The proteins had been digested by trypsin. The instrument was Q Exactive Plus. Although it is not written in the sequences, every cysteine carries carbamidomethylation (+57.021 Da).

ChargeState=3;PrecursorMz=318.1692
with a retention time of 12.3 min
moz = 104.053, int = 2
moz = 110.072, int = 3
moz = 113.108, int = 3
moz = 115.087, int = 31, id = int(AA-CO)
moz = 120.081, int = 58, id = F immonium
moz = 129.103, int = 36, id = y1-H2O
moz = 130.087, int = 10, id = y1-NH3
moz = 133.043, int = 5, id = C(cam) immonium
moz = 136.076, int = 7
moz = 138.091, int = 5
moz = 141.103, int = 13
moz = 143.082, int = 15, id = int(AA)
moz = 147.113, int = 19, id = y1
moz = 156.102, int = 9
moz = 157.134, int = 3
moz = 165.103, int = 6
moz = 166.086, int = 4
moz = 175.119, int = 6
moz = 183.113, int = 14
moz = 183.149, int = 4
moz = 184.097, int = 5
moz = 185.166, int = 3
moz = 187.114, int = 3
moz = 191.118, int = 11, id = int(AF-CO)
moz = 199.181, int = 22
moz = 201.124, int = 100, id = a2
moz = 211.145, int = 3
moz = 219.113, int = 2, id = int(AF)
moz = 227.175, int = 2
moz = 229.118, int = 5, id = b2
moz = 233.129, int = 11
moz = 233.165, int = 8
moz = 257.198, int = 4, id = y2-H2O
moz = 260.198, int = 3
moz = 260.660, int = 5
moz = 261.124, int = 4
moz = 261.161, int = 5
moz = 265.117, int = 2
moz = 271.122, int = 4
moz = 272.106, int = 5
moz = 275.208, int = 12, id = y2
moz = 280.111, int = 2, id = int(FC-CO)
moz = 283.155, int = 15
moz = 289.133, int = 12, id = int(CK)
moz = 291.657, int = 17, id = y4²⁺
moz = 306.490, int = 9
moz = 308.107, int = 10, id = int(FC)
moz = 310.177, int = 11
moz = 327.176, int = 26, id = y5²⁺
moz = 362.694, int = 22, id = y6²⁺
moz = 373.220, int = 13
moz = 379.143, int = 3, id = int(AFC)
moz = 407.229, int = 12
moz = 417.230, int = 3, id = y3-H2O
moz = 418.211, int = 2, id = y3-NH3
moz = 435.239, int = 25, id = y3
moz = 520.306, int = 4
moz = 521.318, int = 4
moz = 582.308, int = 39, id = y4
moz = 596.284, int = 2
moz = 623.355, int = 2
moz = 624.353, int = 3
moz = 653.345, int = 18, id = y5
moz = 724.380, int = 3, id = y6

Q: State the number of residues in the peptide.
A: Its length is 8 residues.

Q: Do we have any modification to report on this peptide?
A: Nope.

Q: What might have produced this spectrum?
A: {"DLAAFCKK": 0.99}

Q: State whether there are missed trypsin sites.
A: Cleavage did not occur after K7; the total is 1.

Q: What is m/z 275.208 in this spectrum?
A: m/z 275.208 corresponds to y2, i.e. the last 2 residues (KK), charge 1+.

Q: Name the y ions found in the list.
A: y1, y2, y3, y4, y5 and y6.

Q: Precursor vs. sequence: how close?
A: Referenced to the computed m/z of 318.1689, the error is +1.0 ppm.